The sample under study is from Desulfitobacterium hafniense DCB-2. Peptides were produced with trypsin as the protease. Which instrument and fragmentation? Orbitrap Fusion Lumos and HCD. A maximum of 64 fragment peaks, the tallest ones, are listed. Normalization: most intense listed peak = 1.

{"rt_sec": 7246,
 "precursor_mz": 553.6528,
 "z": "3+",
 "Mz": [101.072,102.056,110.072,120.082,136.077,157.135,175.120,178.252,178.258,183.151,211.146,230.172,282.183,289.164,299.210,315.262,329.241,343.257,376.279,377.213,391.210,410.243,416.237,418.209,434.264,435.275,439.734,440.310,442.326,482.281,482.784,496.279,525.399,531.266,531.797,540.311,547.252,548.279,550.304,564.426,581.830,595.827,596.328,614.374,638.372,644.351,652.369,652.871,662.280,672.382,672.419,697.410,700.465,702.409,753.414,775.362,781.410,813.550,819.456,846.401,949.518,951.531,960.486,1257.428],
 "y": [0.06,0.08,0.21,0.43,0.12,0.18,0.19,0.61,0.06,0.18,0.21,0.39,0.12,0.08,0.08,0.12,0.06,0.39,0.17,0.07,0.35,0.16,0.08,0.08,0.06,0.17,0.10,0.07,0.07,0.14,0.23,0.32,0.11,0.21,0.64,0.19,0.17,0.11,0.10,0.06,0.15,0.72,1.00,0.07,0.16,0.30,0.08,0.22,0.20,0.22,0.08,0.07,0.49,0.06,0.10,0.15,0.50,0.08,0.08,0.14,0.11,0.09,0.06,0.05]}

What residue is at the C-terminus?
Arginine [R].

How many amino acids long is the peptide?
Its length is 13 residues.

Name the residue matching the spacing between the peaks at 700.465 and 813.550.
The spacing of 113.085 matches leucine or isoleucine (L/I), whose residue mass is 113.084.

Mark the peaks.
ion	m/z
y1	175.12
y3	289.16
y4	418.21
y5	547.25
y6	662.28
y7	775.36
y8	846.40
b1	343.26
b2	440.31
b4	700.47
b5	813.55
a1	315.26
a3	525.40
immonium E	102.06
immonium F	120.08
intact tag	230.17

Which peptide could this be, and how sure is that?
(tmt)-IPLFLALDEEGGR
Estimated probability: 0.99